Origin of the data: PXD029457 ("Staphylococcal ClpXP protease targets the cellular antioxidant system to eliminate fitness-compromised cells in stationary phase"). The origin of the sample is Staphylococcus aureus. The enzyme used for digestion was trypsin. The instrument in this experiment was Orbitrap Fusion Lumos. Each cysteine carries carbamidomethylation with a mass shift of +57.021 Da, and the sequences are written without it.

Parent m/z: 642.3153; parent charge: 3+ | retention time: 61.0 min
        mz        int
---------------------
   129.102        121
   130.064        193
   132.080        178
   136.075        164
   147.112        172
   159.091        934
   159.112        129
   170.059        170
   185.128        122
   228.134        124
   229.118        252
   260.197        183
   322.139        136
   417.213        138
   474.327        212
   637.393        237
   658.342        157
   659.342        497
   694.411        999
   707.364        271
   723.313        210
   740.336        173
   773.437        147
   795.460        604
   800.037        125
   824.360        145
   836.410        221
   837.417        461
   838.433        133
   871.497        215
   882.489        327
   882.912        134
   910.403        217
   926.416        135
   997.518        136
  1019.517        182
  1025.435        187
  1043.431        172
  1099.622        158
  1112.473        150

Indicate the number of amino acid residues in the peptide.
17 residues in total.

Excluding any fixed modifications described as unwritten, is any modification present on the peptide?
No, nothing to report.

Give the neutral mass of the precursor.
The m/z less the proton mass (1.00728), all multiplied by 3, is 1923.924 Da.

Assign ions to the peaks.
mz,ion
147.112,y1 +K
260.197,y2 +L
474.327,y4 +TL
637.393,y5 +Y
694.411,y6 +G
795.460,y7 +T
882.489,y8 +S
997.518,y9 +D
740.336,b6
1043.431,b9 +TSD
129.102,y1-H2O
910.403,b8-H2O
1025.435,b9-H2O
1112.473,b10-H2O
824.360,b15-H2O(2+)
322.139,internal TGY
136.075,imm. Y
159.091,imm. W

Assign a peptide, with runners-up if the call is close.
1. WSIHTDTSDSTGYTLLK (prob. 99%)

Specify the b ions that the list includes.
b6 and b9.